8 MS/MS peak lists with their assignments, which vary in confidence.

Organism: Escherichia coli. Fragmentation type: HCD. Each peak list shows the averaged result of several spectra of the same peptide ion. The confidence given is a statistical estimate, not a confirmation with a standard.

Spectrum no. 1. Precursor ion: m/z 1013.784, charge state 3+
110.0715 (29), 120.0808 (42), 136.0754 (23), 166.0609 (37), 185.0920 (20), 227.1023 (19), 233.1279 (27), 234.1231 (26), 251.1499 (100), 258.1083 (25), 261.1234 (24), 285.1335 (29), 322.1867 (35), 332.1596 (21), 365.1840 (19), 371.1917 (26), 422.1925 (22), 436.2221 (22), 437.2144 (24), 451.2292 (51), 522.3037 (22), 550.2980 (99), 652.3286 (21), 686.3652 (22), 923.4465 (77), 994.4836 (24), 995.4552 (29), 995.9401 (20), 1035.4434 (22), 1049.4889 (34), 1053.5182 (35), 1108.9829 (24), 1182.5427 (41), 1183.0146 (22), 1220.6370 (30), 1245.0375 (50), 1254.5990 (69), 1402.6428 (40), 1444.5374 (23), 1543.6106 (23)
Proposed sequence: IHAEVPADESPEMTEGYEGF[Deamidated]YHLASMK (probable, 90%)
Protein match: Peptidase T (pepT, P29745); Order not fixed by the main ion series: I1-H2, P6-S10, P11-Y21, H22-L23, S25-K27
Peaks accounted for: 110.0715 -> immonium H | 120.0808 -> immonium F | 136.0754 -> immonium Y | 251.1499 -> b2 | 261.1234 -> y2-NH3 | 322.1867 -> b3 | 365.1840 -> y3 | 436.2221 -> y4 | 437.2144 -> int HAEV | 451.2292 -> b4 | 522.3037 -> a5 | 550.2980 -> b5 | 686.3652 -> y6 | 995.9401 -> y17^2 | 1049.4889 -> b10

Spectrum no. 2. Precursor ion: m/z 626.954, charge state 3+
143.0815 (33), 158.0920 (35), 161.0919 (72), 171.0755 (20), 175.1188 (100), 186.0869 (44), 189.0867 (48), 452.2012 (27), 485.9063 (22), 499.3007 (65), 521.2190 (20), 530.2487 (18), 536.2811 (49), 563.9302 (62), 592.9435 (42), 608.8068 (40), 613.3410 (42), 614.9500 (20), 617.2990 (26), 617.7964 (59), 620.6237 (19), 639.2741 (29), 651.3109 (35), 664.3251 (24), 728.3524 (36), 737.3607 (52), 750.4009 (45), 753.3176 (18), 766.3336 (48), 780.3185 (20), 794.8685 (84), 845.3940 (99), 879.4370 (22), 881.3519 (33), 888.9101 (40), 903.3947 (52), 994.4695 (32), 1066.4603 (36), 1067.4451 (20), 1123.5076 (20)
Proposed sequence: TSTDEQK[Carboxymethyl]KHDDFVDR (probable, 90%)
Protein match: Serine/threonine kinase YeaG (yeaG, P0ACY3); Order not fixed by the main ion series: T1-S2, T3-K8, F12-D14
Peaks accounted for: 158.0920 -> y1-NH3 | 161.0919 -> a2 | 171.0755 -> b2-H2O | 175.1188 -> y1 | 189.0867 -> b2 | 452.2012 -> y7^2 | 536.2811 -> y4 | 651.3109 -> y5 | 664.3251 -> y10-H2O^2 | 766.3336 -> y6 | 903.3947 -> y7

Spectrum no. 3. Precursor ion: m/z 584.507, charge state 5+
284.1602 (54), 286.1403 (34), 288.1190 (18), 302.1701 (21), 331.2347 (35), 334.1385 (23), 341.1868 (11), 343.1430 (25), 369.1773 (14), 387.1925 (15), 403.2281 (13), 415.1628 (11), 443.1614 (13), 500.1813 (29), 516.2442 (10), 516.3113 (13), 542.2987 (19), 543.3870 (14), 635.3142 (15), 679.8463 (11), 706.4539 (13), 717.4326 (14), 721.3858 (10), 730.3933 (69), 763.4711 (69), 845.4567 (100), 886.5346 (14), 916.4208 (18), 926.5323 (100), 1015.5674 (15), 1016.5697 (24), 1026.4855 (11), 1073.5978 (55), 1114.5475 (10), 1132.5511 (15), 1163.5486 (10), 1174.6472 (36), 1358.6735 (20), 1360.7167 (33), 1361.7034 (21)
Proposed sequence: M[Oxidation]ALTLDEARTQGRVGETFYGYLVALK (probable, 90%)
Protein match: Probable chaperone-like protein YdbL (ydbL, P76076); Order not fixed by the main ion series: M1-V14, G15-E16, L22-V23, A24-K26
Peaks accounted for: 286.1403 -> int VGE | 288.1190 -> int GET | 331.2347 -> y3 | 387.1925 -> int VGET | 543.3870 -> y5 | 706.4539 -> y6 | 730.3933 -> precursor^4 | 763.4711 -> y7 | 926.5323 -> y8 | 1073.5978 -> y9 | 1174.6472 -> y10 | 1360.7167 -> y12 | 1361.7034 -> y12+i

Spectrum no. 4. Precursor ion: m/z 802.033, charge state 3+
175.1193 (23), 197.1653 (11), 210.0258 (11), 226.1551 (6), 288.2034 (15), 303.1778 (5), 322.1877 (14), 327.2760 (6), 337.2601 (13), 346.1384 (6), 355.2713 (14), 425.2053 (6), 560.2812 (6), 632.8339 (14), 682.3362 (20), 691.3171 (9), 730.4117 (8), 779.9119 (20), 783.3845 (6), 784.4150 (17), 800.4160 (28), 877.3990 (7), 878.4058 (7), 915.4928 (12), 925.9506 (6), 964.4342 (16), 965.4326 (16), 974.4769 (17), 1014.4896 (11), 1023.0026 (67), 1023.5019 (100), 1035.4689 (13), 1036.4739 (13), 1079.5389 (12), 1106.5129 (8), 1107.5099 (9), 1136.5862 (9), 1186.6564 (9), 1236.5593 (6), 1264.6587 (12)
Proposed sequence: M[Oxidation]LM[Oxidation]NRKFSEEAASWMQEQR (probable, 90%)
Protein match: Chaperone SurA (surA, P0ABZ6); Order not fixed by the main ion series: M1-E10, Q16-E17
Peaks accounted for: 175.1193 -> y1 | 303.1778 -> y2 | 560.2812 -> y4 | 691.3171 -> y5 | 877.3990 -> y6 | 878.4058 -> y6+i | 964.4342 -> y7 | 965.4326 -> y7+i | 1035.4689 -> y8 | 1036.4739 -> y8+i | 1106.5129 -> y9 | 1107.5099 -> y9+i

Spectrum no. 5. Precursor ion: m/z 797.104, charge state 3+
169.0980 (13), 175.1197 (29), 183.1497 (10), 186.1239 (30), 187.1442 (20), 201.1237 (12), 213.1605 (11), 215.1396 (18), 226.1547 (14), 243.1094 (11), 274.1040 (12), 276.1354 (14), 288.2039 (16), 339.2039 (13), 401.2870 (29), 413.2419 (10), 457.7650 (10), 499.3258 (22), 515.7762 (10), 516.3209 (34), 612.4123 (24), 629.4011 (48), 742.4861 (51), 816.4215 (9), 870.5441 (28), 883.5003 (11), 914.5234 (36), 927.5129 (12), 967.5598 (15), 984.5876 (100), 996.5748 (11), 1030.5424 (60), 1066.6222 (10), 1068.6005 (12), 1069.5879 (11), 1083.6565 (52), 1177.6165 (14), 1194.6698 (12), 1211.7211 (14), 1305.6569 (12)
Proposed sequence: TIK[Carboxymethyl]VLSESDFQVNQLLDILR (secure, 99%)
Protein match: Nucleotide-binding protein YajQ (yajQ, P0A8E7); Order not fixed by the main ion series: T1-I2, V4-F10
Peaks accounted for: 175.1197 -> y1 | 187.1442 -> a2 | 201.1237 -> b3^2 | 213.1605 -> int VL | 215.1396 -> b2 | 243.1094 -> int NQ | 276.1354 -> int FQ | 288.2039 -> y2 | 401.2870 -> y3 | 516.3209 -> y4 | 629.4011 -> y5 | 742.4861 -> y6 | 870.5441 -> y7 | 967.5598 -> y8-NH3 | 984.5876 -> y8 | 1066.6222 -> y9-NH3 | 1083.6565 -> y9 | 1211.7211 -> y10

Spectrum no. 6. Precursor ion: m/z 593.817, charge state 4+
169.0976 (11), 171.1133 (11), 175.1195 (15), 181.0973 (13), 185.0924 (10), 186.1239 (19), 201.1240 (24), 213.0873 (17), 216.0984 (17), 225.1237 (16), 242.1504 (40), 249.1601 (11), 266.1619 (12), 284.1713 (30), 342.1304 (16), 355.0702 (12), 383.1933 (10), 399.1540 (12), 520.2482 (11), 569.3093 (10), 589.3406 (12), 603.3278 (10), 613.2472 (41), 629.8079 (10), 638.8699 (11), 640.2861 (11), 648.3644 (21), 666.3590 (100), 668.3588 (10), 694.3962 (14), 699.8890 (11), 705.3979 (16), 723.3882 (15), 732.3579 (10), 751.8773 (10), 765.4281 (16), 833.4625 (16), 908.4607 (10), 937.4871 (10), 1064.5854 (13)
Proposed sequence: LQPDEGVDIQVLNK[Carboxymethyl]VPGLDHK (probable, 90%)
Protein match: Glucose-6-phosphate 1-dehydrogenase (zwf, P0AC53); Order not fixed by the main ion series: L1-Q2, P3-G6, V7-K14, G17-D19, H20-K21
Peaks accounted for: 225.1237 -> b2-NH3 | 242.1504 -> b2 | 266.1619 -> y2-H2O | 284.1713 -> y2 | 342.1304 -> int PDE | 383.1933 -> int PGLD | 399.1540 -> int PDEG | 520.2482 -> int PGLDH | 569.3093 -> y5 | 613.2472 -> int PDEGVD | 640.2861 -> b6 | 666.3590 -> y6 | 694.3962 -> y12-H2O^2 | 765.4281 -> y7

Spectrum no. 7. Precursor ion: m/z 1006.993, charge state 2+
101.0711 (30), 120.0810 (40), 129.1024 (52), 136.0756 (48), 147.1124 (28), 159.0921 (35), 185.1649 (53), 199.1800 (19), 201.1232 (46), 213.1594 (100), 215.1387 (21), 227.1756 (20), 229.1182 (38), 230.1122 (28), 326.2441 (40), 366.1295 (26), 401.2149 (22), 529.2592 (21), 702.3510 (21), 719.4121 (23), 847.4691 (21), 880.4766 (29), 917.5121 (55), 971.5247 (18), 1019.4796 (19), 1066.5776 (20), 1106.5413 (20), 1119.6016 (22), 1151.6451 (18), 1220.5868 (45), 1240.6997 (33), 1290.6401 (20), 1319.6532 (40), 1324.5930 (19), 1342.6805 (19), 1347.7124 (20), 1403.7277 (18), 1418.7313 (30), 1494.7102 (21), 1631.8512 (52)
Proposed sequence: YTTEVVVN[Deamidated]VGGTMQMLGGR (uncertain, 50%); or GREYSAM[Oxidation]ERSIDVQISR (outside chance, 15%); or YTTEVVVNVGGTMQMLGGR[Deamidated] (outside chance, 5%)
Peaks accounted for (top candidate): 101.0711 -> immonium Q | 136.0756 -> immonium Y | 1106.5413 -> y11

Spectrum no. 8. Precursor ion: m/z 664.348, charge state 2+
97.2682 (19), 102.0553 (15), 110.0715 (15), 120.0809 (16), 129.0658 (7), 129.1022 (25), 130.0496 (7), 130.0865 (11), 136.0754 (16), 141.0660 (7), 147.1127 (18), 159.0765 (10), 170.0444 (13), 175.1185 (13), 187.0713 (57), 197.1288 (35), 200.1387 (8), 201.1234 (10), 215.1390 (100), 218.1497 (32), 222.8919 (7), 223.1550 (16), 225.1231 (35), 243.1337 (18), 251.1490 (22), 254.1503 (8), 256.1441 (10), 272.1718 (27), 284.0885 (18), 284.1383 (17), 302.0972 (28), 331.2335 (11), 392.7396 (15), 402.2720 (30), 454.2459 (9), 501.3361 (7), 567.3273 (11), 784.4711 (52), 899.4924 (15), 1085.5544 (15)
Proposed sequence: Q[Deamidated]LGEDPWVAIAK (secure, 99%)
Protein match: Small ribosomal subunit protein bS1 (rpsA, P0AG67); Order not fixed by the main ion series: Q1-L2, G3-E4, P6-W7
Peaks accounted for: 102.0553 -> a1 | 129.1022 -> y1-H2O | 130.0865 -> y1-NH3 | 147.1127 -> y1 | 159.0765 -> int GE-CO | 187.0713 -> int GE | 200.1387 -> y2-H2O | 201.1234 -> y2-NH3 | 215.1390 -> a2 | 218.1497 -> y2 | 225.1231 -> b2-H2O | 243.1337 -> b2 | 256.1441 -> int PW-CO | 284.0885 -> int GED-H2O | 284.1383 -> int PW | 302.0972 -> int GED | 331.2335 -> y3 | 392.7396 -> y7^2 | 402.2720 -> y4 | 454.2459 -> int PWVA | 501.3361 -> y5 | 567.3273 -> int PWVAI | 784.4711 -> y7 | 899.4924 -> y8 | 1085.5544 -> y10